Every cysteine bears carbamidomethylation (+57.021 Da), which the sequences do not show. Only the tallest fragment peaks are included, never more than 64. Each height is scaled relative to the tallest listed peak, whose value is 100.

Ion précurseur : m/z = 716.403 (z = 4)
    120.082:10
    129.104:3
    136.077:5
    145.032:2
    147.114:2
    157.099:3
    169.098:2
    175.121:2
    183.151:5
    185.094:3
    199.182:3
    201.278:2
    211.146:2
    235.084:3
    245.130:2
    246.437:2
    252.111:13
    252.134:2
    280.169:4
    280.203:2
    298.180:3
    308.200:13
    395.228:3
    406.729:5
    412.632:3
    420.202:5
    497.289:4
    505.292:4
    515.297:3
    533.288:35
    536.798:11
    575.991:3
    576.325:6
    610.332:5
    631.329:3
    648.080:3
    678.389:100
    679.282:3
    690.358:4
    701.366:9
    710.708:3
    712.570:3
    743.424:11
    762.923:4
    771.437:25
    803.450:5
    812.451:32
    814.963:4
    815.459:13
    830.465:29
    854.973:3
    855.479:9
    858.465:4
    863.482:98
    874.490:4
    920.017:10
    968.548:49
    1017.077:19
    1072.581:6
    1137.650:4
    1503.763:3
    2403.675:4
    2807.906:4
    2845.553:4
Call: NHPALPLSPPLPSPTYRPLLGFPPQR
Chance of being right: 99%
Next best: none in contention
PTMs: none
Protein match: PC-esterase domain-containing protein 1B (PCED1B, Q96HM7)
Residues the ladder does not order: N1-H2, P3-A4, P6-L7, P10-L11, P14-R17, P18-L20, G21-F22, P23-Q25
Fragment ions:
120.082 → Imm-F
136.077 → Imm-Y
157.099 → int. SP-CO
169.098 → int. PA
175.121 → y1
183.151 → int. LP-CO
185.094 → int. SP
211.146 → int. LP
235.084 → b2-NH3
245.130 → int. FP
252.111 → b2
280.169 → int. PLS-H2O
298.180 → int. PLS
308.200 → int. PPL
406.729 → b8-H2O++
420.202 → b4
497.289 → y4
505.292 → a5
533.288 → b5
575.991 → y15+++
576.325 → y15+++ isotope
678.389 → y18+++
701.366 → y6
743.424 → b7
762.923 → y13-NH3++
771.437 → y13++
812.451 → b8-H2O
814.963 → y14++
830.465 → b8
854.973 → y15-NH3++
863.482 → y15++
920.017 → b17++
968.548 → y17++
1017.077 → y18++
1137.650 → b11

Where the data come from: Biological source: Homo sapiens. The proteins underwent trypsin digestion. Fragmentation used: HCD.